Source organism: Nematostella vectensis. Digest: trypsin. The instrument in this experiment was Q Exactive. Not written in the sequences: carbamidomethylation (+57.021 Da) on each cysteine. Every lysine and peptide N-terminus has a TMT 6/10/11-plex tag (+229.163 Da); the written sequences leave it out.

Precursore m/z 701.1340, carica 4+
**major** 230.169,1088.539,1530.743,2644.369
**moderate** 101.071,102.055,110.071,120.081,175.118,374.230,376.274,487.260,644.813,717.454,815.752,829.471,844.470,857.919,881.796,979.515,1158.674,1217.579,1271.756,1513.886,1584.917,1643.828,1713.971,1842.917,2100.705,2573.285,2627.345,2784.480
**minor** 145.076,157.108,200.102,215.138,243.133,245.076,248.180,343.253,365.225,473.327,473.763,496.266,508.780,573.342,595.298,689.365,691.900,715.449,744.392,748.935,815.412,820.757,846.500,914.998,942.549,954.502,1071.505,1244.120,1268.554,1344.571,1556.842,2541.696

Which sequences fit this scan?
LTERDEDEAIEIAQIEANRK (confidence 99%)

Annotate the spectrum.
101.071 Q immonium; 102.055 E immonium; 200.102 AQ internal; 215.138 IE-CO internal; 230.169 intact tag; 243.133 IE internal; 245.076 DE internal; 343.253 b1; 365.225 b4²⁺; 376.274 y1; 487.260 b6²⁺; 573.342 b3; 644.813 b9²⁺; 691.900 y10-H2O²⁺; 717.454 y4; 748.935 y11-NH3²⁺; 829.471 y5-NH3; 844.470 b5; 846.500 y5; 914.998 y14²⁺; 942.549 y6-NH3; 979.515 y15²⁺; 1071.505 b7-NH3; 1088.539 b7; 1158.674 y8; 1217.579 b8; 1271.756 y9; 1513.886 y11; 1530.743 b11; 1584.917 y12; 1643.828 b12; 1713.971 y13; 1842.917 b14

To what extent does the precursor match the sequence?
Calculated m/z 701.1316 implies an error of +3.4 ppm.